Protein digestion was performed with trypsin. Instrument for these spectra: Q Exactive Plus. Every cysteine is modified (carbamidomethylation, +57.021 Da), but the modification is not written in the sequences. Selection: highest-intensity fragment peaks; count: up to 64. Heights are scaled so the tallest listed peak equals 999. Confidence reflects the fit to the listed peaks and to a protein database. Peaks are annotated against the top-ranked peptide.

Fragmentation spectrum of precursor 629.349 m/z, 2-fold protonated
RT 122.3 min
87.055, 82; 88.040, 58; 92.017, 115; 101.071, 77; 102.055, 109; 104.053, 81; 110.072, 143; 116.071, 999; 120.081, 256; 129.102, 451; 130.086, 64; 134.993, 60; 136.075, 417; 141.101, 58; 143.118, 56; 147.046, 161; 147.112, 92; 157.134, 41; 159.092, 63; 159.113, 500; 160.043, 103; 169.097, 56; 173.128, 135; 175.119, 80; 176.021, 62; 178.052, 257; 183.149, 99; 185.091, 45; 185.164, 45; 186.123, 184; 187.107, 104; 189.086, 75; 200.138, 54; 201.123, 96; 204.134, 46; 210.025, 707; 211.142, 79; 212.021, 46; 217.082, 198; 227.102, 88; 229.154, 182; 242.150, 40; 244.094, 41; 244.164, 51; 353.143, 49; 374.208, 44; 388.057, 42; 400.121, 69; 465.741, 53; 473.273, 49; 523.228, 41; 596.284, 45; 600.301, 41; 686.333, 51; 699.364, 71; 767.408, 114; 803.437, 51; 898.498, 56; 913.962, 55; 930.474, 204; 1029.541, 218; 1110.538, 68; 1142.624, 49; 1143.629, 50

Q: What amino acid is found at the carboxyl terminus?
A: Proline (P).

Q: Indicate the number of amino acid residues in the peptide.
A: 11 amino acid residues.

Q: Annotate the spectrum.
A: 116.071 = y1 +P, 229.154 = y2 +L, 200.138 = b2 +AK, 767.408 = b7, 930.474 = b8 +Y, 465.741 = b8 2+, 1029.541 = b9 +V, 1142.624 = b10 +L, 211.142 = y2-H2O, 473.273 = y4-H2O, 374.208 = internal PLY, 600.301 = internal PEPLY, 102.055 = imm E, 104.053 = imm M, 136.075 = imm Y, 1143.629 = b10 isotope

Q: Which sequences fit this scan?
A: AKMPEPLYVLP [0.99]

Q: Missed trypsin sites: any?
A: The sequence shows 1: after K2.

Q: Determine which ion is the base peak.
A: The peak at m/z 116.071 is assigned to y1, which represents the last residue (P), charge 1+.